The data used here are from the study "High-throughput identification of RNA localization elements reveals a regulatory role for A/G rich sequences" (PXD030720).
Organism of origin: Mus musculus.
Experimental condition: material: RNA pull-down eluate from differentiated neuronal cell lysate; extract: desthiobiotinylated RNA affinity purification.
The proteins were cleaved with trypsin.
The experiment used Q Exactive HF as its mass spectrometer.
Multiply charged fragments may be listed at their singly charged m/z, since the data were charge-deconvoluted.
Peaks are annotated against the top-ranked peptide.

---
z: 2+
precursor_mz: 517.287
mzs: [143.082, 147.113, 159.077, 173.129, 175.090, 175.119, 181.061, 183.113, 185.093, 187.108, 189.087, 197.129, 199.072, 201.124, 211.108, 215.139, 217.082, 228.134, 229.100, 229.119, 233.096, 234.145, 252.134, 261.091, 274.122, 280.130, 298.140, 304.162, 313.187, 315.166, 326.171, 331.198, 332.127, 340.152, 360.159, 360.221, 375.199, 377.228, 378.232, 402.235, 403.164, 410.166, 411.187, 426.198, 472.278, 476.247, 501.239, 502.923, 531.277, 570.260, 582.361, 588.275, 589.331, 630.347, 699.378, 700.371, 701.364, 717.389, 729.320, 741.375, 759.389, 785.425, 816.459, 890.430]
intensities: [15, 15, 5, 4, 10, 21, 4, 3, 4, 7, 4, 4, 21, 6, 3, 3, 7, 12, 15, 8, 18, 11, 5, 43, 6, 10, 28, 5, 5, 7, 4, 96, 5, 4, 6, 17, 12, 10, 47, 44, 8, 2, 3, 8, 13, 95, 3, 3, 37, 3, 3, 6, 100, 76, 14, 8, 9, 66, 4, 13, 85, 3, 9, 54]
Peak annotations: none
Ranking: no reliable match